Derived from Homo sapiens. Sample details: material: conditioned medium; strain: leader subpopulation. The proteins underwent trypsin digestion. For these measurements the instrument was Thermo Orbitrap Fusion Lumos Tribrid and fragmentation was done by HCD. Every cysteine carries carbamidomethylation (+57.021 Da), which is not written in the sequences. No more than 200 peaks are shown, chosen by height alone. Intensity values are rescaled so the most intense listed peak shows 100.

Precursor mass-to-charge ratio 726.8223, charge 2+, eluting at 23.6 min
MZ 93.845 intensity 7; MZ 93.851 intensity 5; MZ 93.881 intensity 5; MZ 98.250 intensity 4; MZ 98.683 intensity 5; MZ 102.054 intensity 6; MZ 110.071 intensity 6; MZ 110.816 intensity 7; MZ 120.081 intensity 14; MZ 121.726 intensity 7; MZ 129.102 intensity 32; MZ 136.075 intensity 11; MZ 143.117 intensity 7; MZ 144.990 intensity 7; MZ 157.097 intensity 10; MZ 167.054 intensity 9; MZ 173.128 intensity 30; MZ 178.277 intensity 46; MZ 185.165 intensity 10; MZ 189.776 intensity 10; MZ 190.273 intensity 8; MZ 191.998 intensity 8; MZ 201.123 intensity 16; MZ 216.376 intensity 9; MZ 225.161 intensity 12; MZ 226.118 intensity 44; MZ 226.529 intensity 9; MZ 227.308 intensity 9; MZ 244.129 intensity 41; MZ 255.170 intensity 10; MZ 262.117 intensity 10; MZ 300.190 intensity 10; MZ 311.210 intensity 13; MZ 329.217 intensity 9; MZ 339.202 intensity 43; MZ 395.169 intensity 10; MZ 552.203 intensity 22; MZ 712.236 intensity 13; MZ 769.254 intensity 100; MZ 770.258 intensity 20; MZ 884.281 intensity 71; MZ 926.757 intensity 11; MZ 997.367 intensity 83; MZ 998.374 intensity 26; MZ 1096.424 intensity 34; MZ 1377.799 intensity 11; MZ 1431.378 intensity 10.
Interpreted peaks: 552.203 is y4; 712.236 is y5; 769.254 is y6; 884.281 is y7; 997.367 is y8; 1096.424 is y9; 157.097 is b2; 244.129 is b3; 226.118 is b3-H2O; 339.202 is b4-H2O; 129.102 is a2; 173.128 is int(SL-CO); 201.123 is int(SL); 300.190 is int(VSL); 770.258 is y6 isotope; 998.374 is y8 isotope
Possible sequences: {"GVSLVLDGCGCCR": "99%"}
Modifications: only the fixed ones | Chemical formula: C56H97N19O20S3 | Explained intensity: 66% | Organism: Homo sapiens | Peptide ends: one end was not made by the enzyme | Order not shown by the fragments: G1-V2, G10-R13